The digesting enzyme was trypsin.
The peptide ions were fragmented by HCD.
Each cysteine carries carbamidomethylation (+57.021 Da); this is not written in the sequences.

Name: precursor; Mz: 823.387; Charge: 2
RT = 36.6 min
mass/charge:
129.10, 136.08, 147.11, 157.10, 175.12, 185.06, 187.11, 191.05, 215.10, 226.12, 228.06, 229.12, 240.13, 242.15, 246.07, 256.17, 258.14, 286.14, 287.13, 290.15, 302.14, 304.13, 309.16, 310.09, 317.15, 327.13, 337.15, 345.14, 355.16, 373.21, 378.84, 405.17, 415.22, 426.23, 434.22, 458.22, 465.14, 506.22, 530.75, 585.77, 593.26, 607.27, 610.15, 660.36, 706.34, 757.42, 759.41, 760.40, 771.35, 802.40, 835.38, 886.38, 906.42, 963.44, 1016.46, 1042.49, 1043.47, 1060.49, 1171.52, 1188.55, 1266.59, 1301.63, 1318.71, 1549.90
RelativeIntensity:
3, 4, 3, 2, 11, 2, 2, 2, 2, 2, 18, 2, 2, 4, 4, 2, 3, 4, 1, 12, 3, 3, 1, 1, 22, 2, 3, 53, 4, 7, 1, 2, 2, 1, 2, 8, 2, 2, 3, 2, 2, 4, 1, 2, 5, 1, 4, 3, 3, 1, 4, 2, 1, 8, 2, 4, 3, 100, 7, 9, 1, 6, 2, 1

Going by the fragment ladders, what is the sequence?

The 2+ precursor at m/z 823.387 corresponds to a neutral mass of 1644.759 Da.

From the C-terminus, the y series, with water plus one proton (19.018) as its origin:
y1 175.12: +156.10 = R
y2 290.15: +115.03 = D
y3 405.17: +115.02 = D
y4 506.22: +101.05 = T
y5 607.27: +101.05 = T
y6 706.34: +99.07 = V
y7 835.38: +129.04 = E
y8 906.42: +71.04 = A
y9 963.44: +57.02 = G
y10 1060.49: +97.05 = P
y11 1188.55: +128.06 = Q
y12 1301.63: +113.08 = L/I
From the last y ion to the whole peptide (MH+): 344.14 = a stretch that the mass alone does not identify

Series: b; read from: N-terminus; start: a proton (1.007):
b(n) 246.07: +245.06 = a stretch that the mass alone does not identify
b(n) 345.14: +99.07 = V
b(n) 458.22: +113.08 = L/I

The steps fix (245.06 Da)VLQPGAEVTTDDR, where a mass stands for residues that they leave open. I and L are not distinguished.

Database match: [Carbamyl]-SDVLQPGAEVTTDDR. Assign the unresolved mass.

- [Carbamyl]-SD: calculated 245.065, observed 245.06
Peptide mass: 1644.759 Da (calculated).

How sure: 99%
Peak labels: 1060.49 [y(10)], 345.14 [b(3)], 317.15 [a(3)], 228.06 [b(2)-H2O], 290.15 [y(2)], 175.12 [y(1)], 1188.55 [y(11)], 458.22 [b(4)], 963.44 [y(9)], 1171.52 [y(11)-NH3], 1301.63 [y(12)], 706.34 [y(6)], 246.07 [b(2)], 607.27 [y(5)], 242.15 [int. LQ], 835.38 [y(7)], 355.16 [int. PGAE], 1042.49 [y(10)-H2O], 530.75 [y(10)++], 1043.47 [y(10)-NH3], 585.77 [y(11)-H2O++], 187.11 [int. DV-CO], 229.12 [int. EV], 506.22 [y(4)], 405.17 [y(3)], 226.12 [int. QP], 327.13 [b(3)-H2O], 215.10 [int. DV], 906.42 [y(8)]